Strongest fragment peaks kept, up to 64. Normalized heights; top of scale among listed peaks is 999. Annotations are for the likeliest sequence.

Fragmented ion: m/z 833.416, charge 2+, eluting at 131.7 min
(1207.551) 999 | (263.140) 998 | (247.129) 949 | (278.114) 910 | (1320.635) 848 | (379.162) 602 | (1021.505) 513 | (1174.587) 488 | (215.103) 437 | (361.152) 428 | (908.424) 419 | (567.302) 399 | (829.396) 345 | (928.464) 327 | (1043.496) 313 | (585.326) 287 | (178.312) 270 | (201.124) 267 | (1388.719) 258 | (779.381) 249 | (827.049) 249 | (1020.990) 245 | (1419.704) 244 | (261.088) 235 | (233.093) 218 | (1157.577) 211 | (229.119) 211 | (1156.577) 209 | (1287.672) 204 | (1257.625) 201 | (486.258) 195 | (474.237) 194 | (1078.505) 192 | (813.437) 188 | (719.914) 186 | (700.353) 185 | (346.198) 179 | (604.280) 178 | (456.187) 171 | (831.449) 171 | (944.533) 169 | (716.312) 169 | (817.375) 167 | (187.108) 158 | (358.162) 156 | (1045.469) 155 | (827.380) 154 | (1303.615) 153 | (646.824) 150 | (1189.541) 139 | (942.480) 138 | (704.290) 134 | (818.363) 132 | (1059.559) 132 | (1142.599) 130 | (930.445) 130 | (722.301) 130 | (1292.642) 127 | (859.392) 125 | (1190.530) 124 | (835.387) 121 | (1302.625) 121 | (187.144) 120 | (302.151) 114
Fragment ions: 247.129: y2 +DL, 346.198: y3 +V, 831.449: y7, 944.533: y8 +L, 1059.559: y9 +D, 1174.587: y10 +D, 1287.672: y11 +I, 1388.719: y12 +T, 278.114: b2 +YN, 379.162: b3 +T, 722.301: b6 +IDD, 835.387: b7 +L, 1078.505: b9 +KD, 1207.551: b10 +Q[Deamidated], 604.280: b10++, 1320.635: b11 +I, 1419.704: b12 +V, 229.119: y2-H2O, 813.437: y7-H2O, 1156.577: y10-H2O, 261.088: b2-NH3, 361.152: b3-H2O, 474.237: b4-H2O, 704.290: b6-H2O, 817.375: b7-H2O, 818.363: b7-NH3, 1189.541: b10-H2O, 1190.530: b10-NH3, 1302.625: b11-H2O, 1303.615: b11-NH3, 1292.642: a11, 187.108: internal-VD-CO, 215.103: internal-VD, 358.162: internal-DQ[Deamidated]I, 486.258: internal-LKDQ[Deamidated], 1157.577: y10-H2O isotope
Call: YNTIDDLKDQ[Deamidated]IVDL
Confidence: almost certain
Mods: deamidation on Q10
Formula: C73H116N16O28
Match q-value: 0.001
Source protein: Keratin, type I cytoskeletal 9 (KRT9, P35527)
Location: 205-218
Protein's organism: Homo sapiens
Order not fixed by the main ion series: Y1-N2, K8-D9, D13-L14

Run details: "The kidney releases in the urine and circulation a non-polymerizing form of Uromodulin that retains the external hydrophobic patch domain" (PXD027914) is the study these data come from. This sample is of Homo sapiens origin. Protein cleavage by chymotrypsin. Fragmentation mode: HCD.